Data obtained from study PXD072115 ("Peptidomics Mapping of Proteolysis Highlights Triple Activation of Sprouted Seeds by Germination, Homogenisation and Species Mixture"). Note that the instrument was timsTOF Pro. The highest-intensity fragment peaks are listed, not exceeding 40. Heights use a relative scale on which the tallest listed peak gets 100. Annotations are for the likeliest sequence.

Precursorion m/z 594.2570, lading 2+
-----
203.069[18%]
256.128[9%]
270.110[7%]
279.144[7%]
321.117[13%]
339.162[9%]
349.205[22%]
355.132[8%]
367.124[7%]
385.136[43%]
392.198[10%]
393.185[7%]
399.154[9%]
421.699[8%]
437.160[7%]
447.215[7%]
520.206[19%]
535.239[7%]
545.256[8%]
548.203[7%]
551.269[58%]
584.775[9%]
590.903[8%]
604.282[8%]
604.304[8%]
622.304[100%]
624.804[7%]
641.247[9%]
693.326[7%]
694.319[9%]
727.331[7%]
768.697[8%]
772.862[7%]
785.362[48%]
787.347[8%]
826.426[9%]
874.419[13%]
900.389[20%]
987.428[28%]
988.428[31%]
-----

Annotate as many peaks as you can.
349.205 is y3; 551.269 is y5; 622.304 is y6; 785.362 is y7; 393.185 is y7^2; 900.389 is y8; 987.428 is y9; 604.282 is y6-H2O; 270.110 is b3-H2O; 385.136 is b4-H2O; 548.203 is b5-H2O; 988.428 is y9 M+1

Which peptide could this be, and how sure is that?
EASDYASDTTK (very high)

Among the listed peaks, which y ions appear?
y3, y5, y6, y7, y8 and y9.